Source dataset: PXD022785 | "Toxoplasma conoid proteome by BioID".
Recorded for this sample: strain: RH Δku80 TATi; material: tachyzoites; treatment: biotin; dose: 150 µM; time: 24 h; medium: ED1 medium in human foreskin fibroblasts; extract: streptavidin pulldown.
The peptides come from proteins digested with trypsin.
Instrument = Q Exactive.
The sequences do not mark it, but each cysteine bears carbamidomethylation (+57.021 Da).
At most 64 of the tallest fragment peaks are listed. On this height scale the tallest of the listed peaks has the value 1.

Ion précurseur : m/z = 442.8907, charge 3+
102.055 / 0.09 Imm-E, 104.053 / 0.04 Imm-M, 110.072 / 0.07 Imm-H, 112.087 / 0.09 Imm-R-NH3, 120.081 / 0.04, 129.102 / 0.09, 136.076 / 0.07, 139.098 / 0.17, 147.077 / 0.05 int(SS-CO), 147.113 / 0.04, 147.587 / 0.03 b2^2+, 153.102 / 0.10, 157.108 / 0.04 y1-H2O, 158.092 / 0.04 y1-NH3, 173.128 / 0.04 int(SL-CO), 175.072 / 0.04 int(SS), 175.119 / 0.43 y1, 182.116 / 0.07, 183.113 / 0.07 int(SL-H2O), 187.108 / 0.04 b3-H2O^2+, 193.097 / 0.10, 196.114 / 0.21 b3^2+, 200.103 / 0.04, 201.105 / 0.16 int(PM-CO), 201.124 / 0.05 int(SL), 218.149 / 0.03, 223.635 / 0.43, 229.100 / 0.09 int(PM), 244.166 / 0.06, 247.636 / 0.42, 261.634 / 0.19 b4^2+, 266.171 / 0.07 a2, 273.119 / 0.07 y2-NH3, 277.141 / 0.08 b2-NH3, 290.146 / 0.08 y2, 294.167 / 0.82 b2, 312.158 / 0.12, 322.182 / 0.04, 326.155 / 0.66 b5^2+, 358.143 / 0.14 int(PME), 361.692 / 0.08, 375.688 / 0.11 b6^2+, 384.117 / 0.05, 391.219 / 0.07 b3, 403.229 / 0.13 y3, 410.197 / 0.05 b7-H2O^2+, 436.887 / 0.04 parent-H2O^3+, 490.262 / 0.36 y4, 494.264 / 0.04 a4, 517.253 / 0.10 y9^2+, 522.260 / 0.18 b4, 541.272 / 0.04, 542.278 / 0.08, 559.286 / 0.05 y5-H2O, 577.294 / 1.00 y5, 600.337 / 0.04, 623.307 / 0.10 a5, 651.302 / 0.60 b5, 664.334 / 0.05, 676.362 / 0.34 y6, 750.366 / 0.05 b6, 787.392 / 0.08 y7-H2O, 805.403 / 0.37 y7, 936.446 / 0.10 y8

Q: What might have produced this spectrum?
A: RHPMEVSSLDR
Estimated confidence: 0.99
Close rivals: nothing close

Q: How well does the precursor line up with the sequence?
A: Calculated m/z 442.8909 implies an error of -0.6 ppm.

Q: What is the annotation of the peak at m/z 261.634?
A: You are looking at b4^2+ at m/z 261.634, which corresponds to the first 4 residues (RHPM), charge 2+.

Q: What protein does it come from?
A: Uncharacterized protein (BN1205_033810, A0A125YIU6), residues 255 to 265.